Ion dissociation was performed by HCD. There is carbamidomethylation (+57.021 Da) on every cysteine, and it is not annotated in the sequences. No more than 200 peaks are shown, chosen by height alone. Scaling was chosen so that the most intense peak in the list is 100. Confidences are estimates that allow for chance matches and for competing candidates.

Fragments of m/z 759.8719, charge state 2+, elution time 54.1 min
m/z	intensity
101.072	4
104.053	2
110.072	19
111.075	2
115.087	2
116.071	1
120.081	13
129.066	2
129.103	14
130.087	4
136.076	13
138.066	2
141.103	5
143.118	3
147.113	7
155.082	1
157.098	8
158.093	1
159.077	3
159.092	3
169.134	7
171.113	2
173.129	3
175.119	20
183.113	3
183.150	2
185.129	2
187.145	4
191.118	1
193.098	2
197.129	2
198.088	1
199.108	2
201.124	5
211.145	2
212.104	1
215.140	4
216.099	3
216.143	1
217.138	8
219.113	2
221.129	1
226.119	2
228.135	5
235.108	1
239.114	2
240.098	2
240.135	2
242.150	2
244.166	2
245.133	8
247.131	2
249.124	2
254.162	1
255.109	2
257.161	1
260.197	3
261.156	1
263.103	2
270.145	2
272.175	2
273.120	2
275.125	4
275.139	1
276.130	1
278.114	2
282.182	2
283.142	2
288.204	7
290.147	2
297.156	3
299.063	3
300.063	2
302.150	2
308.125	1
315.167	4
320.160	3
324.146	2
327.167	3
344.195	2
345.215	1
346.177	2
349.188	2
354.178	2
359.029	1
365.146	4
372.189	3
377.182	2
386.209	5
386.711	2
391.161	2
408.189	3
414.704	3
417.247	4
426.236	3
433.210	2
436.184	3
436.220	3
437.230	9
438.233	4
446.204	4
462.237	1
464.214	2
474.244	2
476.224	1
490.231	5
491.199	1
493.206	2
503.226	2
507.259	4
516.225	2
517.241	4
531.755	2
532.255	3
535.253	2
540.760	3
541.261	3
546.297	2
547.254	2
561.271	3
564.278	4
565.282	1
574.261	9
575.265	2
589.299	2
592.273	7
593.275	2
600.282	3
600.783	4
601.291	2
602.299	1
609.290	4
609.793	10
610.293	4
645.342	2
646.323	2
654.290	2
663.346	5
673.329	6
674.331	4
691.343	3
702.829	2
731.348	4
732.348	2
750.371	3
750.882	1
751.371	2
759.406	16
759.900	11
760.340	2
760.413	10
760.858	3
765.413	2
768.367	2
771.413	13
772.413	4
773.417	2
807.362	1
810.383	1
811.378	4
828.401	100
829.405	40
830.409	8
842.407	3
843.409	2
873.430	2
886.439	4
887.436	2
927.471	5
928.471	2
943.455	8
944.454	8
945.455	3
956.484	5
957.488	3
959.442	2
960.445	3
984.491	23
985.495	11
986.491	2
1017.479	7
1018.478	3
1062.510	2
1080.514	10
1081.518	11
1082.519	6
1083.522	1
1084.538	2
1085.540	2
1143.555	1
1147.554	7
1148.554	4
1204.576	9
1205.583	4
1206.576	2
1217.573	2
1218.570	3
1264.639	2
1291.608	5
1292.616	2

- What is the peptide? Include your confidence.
  VGASGYGVPGPTWDR [0.99]

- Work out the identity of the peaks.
  828.401  y7
829.405  y7+i
984.491  y9
175.119  y1
129.103  a2
136.076  Y immonium
985.495  y9+i
574.261  b7-H2O
1204.576  y11
830.409  y7+2i
157.098  b2
169.134  int(VP-CO)
1147.554  y10
592.273  b7
673.329  b8-H2O
927.471  y8
1291.608  y12
228.135  b3
663.346  a8
1205.583  y11+i
507.259  a6
811.378  y7-NH3
731.348  y6
1148.554  y10+i
564.278  a7
365.146  int(SGYG)
101.072  int(GA-CO)
315.167  b4
674.331  b8-H2O+i
517.241  b6-H2O
691.343  b8
320.160  int(YGV)
159.077  int(AS)
216.099  int(GAS)
159.092  W immonium
414.704  y7^2
297.156  b4-H2O
372.189  b5
344.195  a5
1292.616  y12+i
273.120  y2-NH3
377.182  int(GYGV)
986.491  y9+2i
171.113  int(PT-CO)
197.129  int(VP)
278.114  int(GYG)
593.275  b7+i
928.471  y8+i
732.348  y6+i
199.108  int(PT)
575.265  b7-H2O+i
535.253  b6
654.290  int(PGPTWD)
129.066  int(GA)
354.178  b5-H2O
1206.576  y11+2i
290.147  y2
158.093  y1-NH3
308.125  int(SGY)
198.088  int(GAS-H2O)
476.224  y3
155.082  int(PG)
565.282  a7+i

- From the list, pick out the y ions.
  y1, y2, y3, y6, y7, y8, y9, y10, y11 and y12.